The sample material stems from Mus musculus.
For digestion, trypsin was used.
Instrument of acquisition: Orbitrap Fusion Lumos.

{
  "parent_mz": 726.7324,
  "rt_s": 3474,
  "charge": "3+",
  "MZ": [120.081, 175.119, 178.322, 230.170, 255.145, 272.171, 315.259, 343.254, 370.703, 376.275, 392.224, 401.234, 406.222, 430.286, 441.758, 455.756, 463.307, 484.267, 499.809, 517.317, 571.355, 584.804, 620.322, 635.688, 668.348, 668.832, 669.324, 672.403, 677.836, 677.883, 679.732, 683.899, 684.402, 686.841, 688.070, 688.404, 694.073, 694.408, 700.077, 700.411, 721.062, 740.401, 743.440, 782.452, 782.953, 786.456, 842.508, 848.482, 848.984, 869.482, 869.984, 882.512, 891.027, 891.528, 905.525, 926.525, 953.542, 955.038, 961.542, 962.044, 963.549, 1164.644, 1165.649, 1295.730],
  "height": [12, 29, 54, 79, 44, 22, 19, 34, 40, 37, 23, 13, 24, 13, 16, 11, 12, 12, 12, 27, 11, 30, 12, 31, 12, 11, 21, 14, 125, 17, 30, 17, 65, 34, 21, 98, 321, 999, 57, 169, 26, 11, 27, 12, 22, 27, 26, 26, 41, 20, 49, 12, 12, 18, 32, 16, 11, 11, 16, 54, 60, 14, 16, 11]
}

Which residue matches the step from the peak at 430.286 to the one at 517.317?
The observed gap, 87.031, agrees with the residue mass of serine (S), 87.032.

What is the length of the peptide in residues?
18 residues long.

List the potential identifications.
(+229.16)-LSSPATLNS(+79.97)RVATVSLPR (90%) or (+229.16)-LSSPAT(+79.97)LNSRVATVSLPR (5%)
These differ only in where the modification sits.

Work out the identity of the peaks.
175.119,y1
272.171,y2
571.355,y5
672.403,y6
743.440,y7
842.508,y8
499.809,y9^2
343.254,b1
430.286,b2
517.317,b3
786.456,b6
255.145,y2-17
782.452,y15-98^2
869.482,y17-98^2
848.482,b15-98^2
953.542,b17-98^2
315.259,a1
694.073,prec-98^3
721.062,prec-17^3
230.170,whole tag
782.953,y15-98^2+i
848.984,b15-98^2+i

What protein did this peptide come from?
Trypsin (P00761, Sus scrofa), residues 98 to 115.

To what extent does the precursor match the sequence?
Since the calculated m/z is 726.7330, the error works out to -0.8 ppm.

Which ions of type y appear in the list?
y1, y2, y5, y6, y7, y8 and y9.

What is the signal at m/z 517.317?
m/z: 517.317 | Ion: b3 | Description: the first 3 residues (LSS), charge 1+